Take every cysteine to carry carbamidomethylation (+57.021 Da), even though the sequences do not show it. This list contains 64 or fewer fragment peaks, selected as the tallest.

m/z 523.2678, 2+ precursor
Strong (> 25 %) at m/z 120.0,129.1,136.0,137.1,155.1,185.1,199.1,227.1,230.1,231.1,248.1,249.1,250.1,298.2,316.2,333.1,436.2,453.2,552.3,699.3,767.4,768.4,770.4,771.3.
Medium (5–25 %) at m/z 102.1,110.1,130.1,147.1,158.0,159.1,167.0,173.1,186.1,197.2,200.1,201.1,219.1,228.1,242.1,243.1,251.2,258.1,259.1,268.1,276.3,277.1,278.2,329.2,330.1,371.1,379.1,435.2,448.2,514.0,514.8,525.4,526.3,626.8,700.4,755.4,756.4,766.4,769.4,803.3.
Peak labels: imm. H 110.1 | imm. F 120.0 | y1 185.1 | a2 248.1 | b2-18 258.1 | y2 316.2 | b3-18 329.2 | b3-17 330.1 | y3-18 435.2 | y3-17 436.2 | y3 453.2 | y4 552.3 | y5 699.3 | y5 M+1 700.4 | y6 770.4 | y6 M+1 771.3
Candidate peptides:
1. QFAFVHMR(+10.01) 99%
PTMs: a heavy SILAC label on R8
Calculated monoisotopic mass: 1044.5203 Da
Backbone bonds with an ion: 6 of 7

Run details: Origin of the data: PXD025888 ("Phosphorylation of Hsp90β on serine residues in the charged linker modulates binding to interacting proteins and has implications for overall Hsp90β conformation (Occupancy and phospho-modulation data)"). The material is from Homo sapiens. Spectra from Orbitrap Fusion. Fragment m/z values are accurate only to about 0.5.